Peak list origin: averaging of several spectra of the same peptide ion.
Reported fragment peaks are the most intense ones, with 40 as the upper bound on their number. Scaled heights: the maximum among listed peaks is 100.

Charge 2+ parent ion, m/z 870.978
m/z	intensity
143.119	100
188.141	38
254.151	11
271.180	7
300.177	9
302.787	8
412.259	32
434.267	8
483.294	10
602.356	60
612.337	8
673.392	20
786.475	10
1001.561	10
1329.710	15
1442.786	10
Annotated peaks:
- 434.267: y4
- 602.356: y6 +PA
- 673.392: y7 +A
- 786.475: y8 +L
- 1001.561: y10 +SQ
- 1329.710: y13 +AEQ
- 1442.786: y14 +I
- 412.259: b3 +[Carbamidomethyl]-IQI
- 483.294: b4 +A
- 612.337: b5 +E
- 143.119: a1
- 271.180: a2
Rank 1: [Carbamidomethyl]-IQIAEQSQLAPASVTK - very strong, 99%
Modifications: carbamidomethylation on the N-terminus
Formula: C75H129N21O26
Cleavages seen: 9 of 15
Source protein: DNA-binding transcriptional dual regulator NagC (nagC, P0AF20)
Location: 36-51

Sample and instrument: The sample analysed here came from Escherichia coli. The fragmentation method was HCD.